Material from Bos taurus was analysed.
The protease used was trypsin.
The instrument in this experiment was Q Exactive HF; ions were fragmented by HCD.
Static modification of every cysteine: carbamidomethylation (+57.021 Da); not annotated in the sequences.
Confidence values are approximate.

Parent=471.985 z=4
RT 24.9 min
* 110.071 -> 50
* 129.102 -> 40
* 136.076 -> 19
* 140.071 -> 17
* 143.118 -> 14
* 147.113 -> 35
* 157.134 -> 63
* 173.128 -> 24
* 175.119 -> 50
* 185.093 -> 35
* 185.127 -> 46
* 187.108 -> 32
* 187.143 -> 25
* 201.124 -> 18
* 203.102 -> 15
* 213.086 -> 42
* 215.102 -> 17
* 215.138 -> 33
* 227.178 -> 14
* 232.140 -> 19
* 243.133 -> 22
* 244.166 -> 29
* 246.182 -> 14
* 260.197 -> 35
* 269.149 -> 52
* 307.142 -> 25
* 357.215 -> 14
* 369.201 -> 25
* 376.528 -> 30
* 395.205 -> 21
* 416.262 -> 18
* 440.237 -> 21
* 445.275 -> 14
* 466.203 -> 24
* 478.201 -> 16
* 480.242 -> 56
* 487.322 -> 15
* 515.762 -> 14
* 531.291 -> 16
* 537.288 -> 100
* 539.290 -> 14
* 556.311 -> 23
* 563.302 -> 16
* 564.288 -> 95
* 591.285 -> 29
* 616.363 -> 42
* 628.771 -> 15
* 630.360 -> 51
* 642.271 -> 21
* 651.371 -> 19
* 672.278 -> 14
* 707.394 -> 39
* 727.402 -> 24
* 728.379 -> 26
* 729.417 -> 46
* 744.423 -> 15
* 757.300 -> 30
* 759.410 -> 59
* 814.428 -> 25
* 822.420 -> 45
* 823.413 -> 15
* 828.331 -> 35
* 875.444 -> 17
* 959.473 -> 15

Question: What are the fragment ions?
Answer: y1+ at 175.119 | y2+ at 232.140 | y3+ at 369.201 | y4+ at 440.237 | y5+ at 537.288 | y5++ at 269.149 | y7+ at 707.394 | y8+ at 822.420 | y9+ at 959.473 | y9++ at 480.242 | y10++ at 515.762 | y11++ at 564.288 | y11+++ at 376.528 | b2-H2O+ at 213.086 | a2+ at 203.102 | internal PAHDG at 478.201 | internal PAHDGL at 591.285 | Imm-H at 110.071

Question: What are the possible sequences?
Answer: ETLEDGLPAHDGLPAHGR [near certain, 99%]